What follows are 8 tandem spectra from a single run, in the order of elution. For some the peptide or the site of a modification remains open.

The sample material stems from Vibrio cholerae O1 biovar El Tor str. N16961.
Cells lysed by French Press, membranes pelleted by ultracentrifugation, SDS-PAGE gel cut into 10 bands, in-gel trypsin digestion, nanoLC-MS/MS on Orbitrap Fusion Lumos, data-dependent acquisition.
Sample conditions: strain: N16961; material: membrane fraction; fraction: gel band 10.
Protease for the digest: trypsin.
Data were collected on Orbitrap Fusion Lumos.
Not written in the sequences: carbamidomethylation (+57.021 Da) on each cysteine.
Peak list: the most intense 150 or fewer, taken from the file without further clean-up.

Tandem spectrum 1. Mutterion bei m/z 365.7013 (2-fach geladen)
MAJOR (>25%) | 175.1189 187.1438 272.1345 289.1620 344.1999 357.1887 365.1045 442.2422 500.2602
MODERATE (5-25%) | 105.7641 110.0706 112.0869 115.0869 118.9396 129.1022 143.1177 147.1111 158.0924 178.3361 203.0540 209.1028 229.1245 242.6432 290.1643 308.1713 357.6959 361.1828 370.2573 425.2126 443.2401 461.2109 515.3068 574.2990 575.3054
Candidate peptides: not identified

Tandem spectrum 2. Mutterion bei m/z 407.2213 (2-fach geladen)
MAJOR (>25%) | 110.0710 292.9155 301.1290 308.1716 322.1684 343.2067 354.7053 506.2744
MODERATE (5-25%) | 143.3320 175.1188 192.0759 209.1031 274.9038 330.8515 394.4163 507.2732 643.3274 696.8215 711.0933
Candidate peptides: {"VAHYPAR": "probable"}
Molecular formula: C37H56N12O9; Calculated mass: 812.4293 Da; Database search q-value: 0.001
Peaks accounted for: 110.0710 [imm. H]; 175.1188 [y_1]; 209.1031 [AH internal]; 301.1290 [HY internal]; 308.1716 [b_3]; 322.1684 [y_5^2]; 343.2067 [y_3]; 506.2744 [y_4]; 507.2732 [y_4 iso1]; 643.3274 [y_5]

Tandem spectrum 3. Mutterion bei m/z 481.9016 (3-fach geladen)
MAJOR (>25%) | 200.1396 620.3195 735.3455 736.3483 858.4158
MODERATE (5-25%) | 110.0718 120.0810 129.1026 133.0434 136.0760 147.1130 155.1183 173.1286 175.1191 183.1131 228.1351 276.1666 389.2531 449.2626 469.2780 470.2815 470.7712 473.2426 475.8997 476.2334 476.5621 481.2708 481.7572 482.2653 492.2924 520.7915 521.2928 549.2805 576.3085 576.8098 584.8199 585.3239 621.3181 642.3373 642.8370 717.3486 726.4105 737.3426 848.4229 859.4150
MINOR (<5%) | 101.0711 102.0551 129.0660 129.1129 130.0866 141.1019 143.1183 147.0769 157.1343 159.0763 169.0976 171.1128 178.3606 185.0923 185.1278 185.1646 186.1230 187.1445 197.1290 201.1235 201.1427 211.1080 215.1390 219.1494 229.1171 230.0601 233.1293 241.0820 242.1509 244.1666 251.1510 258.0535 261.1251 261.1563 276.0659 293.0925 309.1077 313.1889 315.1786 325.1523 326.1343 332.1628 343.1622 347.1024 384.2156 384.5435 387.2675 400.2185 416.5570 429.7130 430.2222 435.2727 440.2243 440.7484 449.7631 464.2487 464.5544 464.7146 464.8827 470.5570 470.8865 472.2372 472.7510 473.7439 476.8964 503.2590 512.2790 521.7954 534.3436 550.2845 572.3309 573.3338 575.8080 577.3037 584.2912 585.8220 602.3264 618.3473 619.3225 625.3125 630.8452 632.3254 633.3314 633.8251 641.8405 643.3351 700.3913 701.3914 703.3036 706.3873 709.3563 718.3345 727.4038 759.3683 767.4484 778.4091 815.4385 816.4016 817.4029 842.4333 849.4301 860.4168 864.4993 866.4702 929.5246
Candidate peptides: no peptide assigned

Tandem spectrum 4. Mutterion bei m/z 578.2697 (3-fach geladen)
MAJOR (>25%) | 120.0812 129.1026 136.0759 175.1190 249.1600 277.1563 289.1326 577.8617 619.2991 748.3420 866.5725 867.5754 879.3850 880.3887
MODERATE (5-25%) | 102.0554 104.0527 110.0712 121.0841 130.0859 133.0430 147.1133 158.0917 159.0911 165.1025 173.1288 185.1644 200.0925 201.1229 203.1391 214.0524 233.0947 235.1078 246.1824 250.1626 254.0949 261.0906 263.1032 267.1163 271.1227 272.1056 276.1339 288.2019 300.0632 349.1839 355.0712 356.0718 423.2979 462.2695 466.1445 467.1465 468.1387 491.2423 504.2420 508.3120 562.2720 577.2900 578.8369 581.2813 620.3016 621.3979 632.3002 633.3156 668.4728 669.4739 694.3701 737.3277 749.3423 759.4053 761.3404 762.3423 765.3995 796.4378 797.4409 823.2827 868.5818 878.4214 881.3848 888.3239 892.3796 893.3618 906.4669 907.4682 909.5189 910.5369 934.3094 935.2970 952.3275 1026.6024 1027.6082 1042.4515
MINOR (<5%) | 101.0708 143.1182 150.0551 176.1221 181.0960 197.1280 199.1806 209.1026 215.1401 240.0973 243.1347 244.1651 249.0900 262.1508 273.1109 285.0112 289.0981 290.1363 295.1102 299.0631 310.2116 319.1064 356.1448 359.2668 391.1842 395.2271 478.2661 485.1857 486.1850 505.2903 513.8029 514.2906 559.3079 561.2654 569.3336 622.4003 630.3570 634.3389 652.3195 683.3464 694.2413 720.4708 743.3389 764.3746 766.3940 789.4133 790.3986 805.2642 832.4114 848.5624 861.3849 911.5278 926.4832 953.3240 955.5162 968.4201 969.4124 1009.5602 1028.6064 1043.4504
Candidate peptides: unknown

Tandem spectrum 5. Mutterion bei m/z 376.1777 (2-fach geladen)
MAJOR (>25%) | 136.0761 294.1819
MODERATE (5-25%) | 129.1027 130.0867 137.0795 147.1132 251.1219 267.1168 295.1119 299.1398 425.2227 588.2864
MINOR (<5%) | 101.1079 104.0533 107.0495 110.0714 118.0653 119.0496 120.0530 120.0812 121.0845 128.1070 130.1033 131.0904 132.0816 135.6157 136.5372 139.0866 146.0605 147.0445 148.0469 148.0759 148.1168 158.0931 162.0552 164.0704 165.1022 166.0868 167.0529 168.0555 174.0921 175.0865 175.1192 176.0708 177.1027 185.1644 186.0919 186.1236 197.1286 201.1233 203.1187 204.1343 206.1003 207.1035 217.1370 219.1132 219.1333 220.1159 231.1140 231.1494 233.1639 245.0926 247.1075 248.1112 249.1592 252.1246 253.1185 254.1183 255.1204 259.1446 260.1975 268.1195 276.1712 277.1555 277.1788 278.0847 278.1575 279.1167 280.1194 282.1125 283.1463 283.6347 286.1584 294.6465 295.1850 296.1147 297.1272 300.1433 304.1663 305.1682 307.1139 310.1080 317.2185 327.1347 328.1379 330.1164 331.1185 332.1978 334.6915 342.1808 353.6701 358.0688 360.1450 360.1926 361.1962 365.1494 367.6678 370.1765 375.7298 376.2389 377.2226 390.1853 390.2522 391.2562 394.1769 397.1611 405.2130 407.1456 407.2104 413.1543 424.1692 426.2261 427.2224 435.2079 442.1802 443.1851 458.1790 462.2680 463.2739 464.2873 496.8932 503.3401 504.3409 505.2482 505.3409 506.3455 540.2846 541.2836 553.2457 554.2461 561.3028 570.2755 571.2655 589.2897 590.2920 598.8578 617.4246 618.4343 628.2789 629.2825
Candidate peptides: no peptide assigned

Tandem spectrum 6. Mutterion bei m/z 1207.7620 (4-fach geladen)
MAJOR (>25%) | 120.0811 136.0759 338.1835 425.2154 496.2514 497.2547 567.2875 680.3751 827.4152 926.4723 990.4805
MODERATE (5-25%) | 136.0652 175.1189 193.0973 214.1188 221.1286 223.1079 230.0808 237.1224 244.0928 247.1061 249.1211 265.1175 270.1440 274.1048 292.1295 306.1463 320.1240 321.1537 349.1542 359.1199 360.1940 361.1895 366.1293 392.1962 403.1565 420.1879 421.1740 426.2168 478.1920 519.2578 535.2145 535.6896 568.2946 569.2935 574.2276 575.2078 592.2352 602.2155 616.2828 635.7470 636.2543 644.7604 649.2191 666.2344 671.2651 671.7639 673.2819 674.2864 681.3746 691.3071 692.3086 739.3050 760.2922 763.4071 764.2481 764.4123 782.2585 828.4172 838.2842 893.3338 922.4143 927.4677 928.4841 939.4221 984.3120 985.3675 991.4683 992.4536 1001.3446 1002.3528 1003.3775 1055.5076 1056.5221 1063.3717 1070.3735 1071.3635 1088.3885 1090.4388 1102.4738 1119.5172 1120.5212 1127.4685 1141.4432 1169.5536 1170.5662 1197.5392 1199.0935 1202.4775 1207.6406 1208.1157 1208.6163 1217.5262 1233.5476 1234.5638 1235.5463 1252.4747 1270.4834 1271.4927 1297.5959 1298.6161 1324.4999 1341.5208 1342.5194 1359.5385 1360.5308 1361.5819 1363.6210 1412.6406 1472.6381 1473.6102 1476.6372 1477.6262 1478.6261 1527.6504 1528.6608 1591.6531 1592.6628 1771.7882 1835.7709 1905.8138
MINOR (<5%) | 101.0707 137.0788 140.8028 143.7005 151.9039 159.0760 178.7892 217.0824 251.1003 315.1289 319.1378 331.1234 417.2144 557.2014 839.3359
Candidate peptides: no reliable match

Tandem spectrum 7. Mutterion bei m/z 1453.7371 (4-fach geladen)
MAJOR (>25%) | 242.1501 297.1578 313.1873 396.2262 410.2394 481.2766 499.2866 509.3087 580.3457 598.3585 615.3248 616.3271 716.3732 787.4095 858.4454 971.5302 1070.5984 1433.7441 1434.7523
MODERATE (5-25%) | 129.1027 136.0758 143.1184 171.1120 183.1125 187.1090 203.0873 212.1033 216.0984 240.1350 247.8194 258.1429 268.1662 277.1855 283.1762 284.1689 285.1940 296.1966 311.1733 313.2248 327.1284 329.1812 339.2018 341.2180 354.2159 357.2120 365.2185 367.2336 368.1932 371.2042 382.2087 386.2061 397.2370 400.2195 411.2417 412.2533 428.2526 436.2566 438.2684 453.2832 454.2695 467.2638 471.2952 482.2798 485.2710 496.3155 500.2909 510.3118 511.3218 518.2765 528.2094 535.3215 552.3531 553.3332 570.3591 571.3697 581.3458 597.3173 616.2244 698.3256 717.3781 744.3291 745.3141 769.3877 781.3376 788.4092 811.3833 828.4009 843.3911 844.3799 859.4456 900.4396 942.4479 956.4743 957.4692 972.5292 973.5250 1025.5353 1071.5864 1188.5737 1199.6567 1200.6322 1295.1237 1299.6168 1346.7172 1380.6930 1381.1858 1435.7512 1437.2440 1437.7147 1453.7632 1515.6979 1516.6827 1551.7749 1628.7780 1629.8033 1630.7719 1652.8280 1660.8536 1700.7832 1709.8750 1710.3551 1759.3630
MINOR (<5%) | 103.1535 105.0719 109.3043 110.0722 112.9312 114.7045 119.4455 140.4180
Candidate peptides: no confident match

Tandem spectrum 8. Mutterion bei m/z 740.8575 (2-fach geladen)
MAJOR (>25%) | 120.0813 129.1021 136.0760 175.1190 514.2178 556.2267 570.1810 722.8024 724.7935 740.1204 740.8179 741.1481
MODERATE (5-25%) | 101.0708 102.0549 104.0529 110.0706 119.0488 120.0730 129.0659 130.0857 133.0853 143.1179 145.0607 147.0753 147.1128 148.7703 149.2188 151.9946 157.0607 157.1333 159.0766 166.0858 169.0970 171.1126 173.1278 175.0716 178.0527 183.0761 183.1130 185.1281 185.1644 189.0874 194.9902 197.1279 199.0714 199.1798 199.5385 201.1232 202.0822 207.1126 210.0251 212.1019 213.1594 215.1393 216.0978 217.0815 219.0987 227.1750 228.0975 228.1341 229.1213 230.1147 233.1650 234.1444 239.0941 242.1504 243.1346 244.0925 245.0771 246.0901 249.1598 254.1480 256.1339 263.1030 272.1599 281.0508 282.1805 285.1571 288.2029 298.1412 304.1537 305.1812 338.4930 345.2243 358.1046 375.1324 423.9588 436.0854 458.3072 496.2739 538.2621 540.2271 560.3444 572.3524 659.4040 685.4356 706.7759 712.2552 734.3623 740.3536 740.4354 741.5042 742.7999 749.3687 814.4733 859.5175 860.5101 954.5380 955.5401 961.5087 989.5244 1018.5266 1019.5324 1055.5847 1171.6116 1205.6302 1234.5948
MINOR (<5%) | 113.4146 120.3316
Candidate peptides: unidentified
Some peaks fit a peptide that may have been co-isolated: SSADTGM[+15.9949]ELNIGIR (2+), giving 175.0716 [b_2]; 175.1190 [y_1]; 288.2029 [y_2]; 345.2243 [y_3]; 458.3072 [y_4]; 572.3524 [y_5]; 685.4356 [y_6]; 814.4733 [y_7]; 961.5087 [y_8]